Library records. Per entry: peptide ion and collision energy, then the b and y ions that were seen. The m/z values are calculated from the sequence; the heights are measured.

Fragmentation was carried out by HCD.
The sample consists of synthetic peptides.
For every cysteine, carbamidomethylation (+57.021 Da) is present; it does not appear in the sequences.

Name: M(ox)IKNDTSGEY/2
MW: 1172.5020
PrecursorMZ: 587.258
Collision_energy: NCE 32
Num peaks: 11
182.081 999 y1
261.127 70 b2
311.124 40 y2
360.173 50 b6++
496.721 40 b9++
618.292 120 b5
719.339 130 b6
806.371 110 b7
863.393 260 b8
913.390 90 y8
992.435 150 b9

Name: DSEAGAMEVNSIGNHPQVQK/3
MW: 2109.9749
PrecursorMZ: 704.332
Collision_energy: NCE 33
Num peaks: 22
147.113 368 y1
203.066 447 b2
275.171 263 y2
332.109 473 b3
374.240 79 y3
403.146 79 b4
460.167 79 b5
599.351 999 y5
611.320 263 y11++
660.855 368 y12++
725.376 368 y13++
736.410 184 y6
790.896 342 y14++
826.415 79 y15++
850.453 184 y7
854.925 368 y16++
890.444 526 y17++
907.474 920 y8
1020.559 289 y9
1107.591 315 y10
1221.633 605 y11
1320.702 158 y12

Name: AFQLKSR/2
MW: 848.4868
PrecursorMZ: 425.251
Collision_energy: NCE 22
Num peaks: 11
175.119 110 y1
219.113 310 b2
262.151 210 y2
316.198 519 y5++
347.171 360 b3
389.732 649 y6++
390.246 529 y3
460.255 60 b4
503.330 769 y4
631.389 999 y5
675.382 20 b6